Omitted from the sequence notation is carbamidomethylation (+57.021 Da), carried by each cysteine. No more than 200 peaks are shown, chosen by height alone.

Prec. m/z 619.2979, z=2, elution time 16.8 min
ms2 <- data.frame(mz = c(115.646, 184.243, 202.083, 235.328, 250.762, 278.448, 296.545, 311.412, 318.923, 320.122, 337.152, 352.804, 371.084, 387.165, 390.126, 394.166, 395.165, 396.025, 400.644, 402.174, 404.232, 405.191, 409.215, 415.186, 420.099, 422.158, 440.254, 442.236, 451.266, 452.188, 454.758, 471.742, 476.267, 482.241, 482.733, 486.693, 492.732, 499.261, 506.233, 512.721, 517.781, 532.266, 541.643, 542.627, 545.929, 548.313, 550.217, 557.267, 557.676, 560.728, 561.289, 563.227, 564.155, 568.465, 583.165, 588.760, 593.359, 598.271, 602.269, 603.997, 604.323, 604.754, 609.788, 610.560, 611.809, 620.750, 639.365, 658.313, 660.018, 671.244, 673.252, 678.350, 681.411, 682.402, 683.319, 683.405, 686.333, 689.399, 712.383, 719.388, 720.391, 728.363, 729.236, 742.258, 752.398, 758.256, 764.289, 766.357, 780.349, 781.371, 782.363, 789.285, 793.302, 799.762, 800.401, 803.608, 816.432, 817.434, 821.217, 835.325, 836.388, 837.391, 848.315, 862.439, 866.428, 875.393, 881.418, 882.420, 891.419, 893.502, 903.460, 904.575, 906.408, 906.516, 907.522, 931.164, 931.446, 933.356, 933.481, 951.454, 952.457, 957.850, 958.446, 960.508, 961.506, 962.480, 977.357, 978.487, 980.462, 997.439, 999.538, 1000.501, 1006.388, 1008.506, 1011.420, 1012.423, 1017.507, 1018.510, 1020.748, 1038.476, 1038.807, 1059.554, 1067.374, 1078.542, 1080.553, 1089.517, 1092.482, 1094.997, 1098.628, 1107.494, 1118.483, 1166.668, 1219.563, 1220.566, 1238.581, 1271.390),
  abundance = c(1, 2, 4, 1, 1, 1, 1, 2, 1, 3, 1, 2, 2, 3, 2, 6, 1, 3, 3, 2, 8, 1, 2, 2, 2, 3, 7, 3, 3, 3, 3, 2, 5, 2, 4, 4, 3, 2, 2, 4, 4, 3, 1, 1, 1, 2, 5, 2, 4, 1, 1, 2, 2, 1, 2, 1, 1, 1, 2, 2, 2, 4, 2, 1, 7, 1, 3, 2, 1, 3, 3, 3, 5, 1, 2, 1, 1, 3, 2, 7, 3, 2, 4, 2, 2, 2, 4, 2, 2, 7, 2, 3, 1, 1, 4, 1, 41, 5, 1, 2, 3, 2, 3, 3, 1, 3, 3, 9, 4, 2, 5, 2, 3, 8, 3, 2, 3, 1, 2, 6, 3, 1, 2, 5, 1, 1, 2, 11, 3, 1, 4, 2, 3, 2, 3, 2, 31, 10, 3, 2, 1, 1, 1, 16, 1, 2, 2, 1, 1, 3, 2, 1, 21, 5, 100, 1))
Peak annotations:
mz,ion
451.266,y3 +YLR
548.313,y4 +P
719.388,y6 +GN
816.432,y7 +P
903.460,y8 +S
960.508,y9 +G
1017.507,y10 +G
422.158,b5
471.742,y9-H2O++
1000.501,y10-NH3
673.252,b8-NH3
933.356,b10-NH3
720.391,y6 iso1
817.434,y7 iso1
961.506,y9 iso1
1018.510,y10 iso1
Candidates, best first:
1. GYGGSPGNPYLR	99%
Modified residues: none
Formula: C55H80N16O17
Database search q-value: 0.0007
Species: Periconia digitata
Order not fixed by the main ion series: G1-Y2, G7-N8, Y10-R12

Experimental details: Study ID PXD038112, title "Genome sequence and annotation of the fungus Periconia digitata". The material is from Periconia digitata. Proteomic data were generated to support genome annotation of the fungus Periconia digitata, grown in several liquid media. Mycelium proteins were extracted sequentially with different buffers and analysed by LC-MS/MS. Sample details: strain: Y3 (CNCM I-4278); material: mycelium. The protease here was trypsin. The peptides were measured on timsTOF Pro.